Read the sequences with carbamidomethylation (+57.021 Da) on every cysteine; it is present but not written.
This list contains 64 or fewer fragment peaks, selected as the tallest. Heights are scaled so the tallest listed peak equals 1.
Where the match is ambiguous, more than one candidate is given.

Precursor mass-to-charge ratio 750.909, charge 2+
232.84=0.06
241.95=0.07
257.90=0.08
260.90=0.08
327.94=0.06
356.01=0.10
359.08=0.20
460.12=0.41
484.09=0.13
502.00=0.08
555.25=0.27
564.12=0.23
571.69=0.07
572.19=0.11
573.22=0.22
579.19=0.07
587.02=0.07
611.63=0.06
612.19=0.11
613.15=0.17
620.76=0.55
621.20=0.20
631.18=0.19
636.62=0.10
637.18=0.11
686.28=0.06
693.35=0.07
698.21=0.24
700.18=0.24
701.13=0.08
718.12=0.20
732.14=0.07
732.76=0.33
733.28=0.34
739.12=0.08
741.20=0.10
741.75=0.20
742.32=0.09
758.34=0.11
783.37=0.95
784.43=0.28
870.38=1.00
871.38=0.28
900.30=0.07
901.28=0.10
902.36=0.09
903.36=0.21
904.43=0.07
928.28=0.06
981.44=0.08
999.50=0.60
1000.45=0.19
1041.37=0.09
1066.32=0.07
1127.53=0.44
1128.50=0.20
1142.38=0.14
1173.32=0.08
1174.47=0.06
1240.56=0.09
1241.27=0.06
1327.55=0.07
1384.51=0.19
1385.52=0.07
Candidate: EMIQESPILTAIR 0.99
Mods: none
Chemical formula: C65H113N17O21S
Calculated monoisotopic mass: 1499.8018 Da
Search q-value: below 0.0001
Order not shown by the fragments: E1-M2, P7-I8, A11-R13
Assigned peaks: a2 232.84; b2 260.90; b3-18 356.01; y3 359.08; y4 460.12; b4-18 484.09; b4 502.00; y5-18 or y10-18^2 555.25; y10^2 564.12; y5 573.22; b5-18 613.15; y11^2 620.76; b5 631.18; b6-18 700.18; b6 718.12; precursor-18^2 741.75; y7 783.37; y7+i 784.43; y8 870.38; y8+i 871.38; a8 900.30; b8 928.28; y9-18 981.44; y9 999.50; y9+i 1000.45; b9 1041.37; y10 1127.53; y10+i 1128.50; b10 1142.38; y11 1240.56

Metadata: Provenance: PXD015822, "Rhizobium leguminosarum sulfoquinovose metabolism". The sample material stems from Rhizobium cf. leguminosarum. Sample conditions: material: whole cell lysate; treatment: sulfoquinovose. Enzyme used for proteolysis: trypsin. Peptides were fragmented with CID and the spectra were recorded on LTQ Orbitrap Elite. Fragment m/z values are accurate only to about 0.5.